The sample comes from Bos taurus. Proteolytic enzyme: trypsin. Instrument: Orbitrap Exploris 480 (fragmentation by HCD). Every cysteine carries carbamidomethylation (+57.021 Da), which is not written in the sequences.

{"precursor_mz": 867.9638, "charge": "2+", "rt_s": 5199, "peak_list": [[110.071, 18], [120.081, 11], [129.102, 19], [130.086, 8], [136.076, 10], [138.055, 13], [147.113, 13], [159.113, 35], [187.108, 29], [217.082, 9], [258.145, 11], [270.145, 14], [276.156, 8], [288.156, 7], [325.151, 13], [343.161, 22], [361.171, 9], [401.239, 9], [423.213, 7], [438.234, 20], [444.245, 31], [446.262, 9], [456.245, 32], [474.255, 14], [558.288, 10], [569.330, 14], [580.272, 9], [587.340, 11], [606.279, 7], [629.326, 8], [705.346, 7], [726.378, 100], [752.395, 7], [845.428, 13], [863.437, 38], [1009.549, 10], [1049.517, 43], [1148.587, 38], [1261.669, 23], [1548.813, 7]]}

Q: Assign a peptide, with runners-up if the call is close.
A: SVSSLIVWHPANPAEK (very high, 99%)

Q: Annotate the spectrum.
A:
110.071 → imm. H
129.102 → y1-H2O
130.086 → y1-NH3
147.113 → y1
159.113 → a2
187.108 → b2
258.145 → y2-H2O
270.145 → internal SSL-H2O
276.156 → y2
288.156 → internal SSL
343.161 → b4-H2O
361.171 → b4
401.239 → internal SSLI
423.213 → y8-H2O++
444.245 → y4
446.262 → a5
456.245 → b5-H2O
474.255 → b5
558.288 → y5
569.330 → b6-H2O
580.272 → internal PANPAE
587.340 → b6
629.326 → y6
726.378 → y7
845.428 → y8-H2O
863.437 → y8
1009.549 → b9
1049.517 → y9
1148.587 → y10
1261.669 → y11
1548.813 → y14

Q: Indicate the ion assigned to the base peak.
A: The peak at m/z 726.378 comes from y7, that is, the last 7 residues (PANPAEK), charge 1+.

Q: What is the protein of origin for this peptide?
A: Microtubule associated protein 1B (MAP1B, A0A3Q1MTY6), residues 468 to 483.

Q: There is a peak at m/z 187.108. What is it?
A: The ion b2 accounts for m/z 187.108: the first 2 residues (SV), charge 1+.

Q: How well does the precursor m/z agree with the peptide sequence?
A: A theoretical m/z of 867.9623 puts the error at +1.7 ppm.